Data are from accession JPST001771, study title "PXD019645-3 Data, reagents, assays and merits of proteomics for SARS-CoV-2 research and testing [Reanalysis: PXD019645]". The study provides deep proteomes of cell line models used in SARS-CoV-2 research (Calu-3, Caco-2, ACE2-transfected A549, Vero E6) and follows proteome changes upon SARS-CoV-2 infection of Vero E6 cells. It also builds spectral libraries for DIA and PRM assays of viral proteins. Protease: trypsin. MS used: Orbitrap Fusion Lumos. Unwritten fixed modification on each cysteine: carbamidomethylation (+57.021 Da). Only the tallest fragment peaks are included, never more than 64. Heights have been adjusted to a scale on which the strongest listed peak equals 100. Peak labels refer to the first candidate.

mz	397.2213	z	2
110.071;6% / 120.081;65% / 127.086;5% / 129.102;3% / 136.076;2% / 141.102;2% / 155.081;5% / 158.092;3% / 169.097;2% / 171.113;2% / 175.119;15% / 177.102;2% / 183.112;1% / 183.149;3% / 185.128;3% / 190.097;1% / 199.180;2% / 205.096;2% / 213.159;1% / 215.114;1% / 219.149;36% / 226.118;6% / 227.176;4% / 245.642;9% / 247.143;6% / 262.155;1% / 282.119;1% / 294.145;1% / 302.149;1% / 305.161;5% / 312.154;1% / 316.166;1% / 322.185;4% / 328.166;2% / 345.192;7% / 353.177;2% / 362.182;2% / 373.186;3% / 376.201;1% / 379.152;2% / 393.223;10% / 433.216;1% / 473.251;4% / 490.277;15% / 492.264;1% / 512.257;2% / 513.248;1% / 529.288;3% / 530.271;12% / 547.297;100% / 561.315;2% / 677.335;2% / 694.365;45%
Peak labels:
ion	m/z
immonium F	120.081
internal GP-CO	127.086
internal PA-CO	141.102
internal GP	155.081
y1-NH3	158.092
internal PA	169.097
y1	175.119
internal FG-CO	177.102
internal FG	205.096
a2	219.149
internal GPA	226.118
y4^2+	245.642
b2	247.143
internal FGP	302.149
y2-NH3	305.161
internal PAF	316.166
y2	322.185
internal FGPA	373.186
y3-NH3	376.201
y3	393.223
y4-NH3	473.251
y4	490.277
y5-NH3	530.271
y5	547.297
y6-NH3	677.335
y6	694.365
Peptide matches:
- VFGPAFR [0.99]
Modified residues: none; Elemental formula: C39H56N10O8; Monoisotopic mass: 792.4283 Da; Error: -0.3 ppm; Intensity explained: 86%; Bond coverage: 6 of 6; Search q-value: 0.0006; Stretches of unproven order: none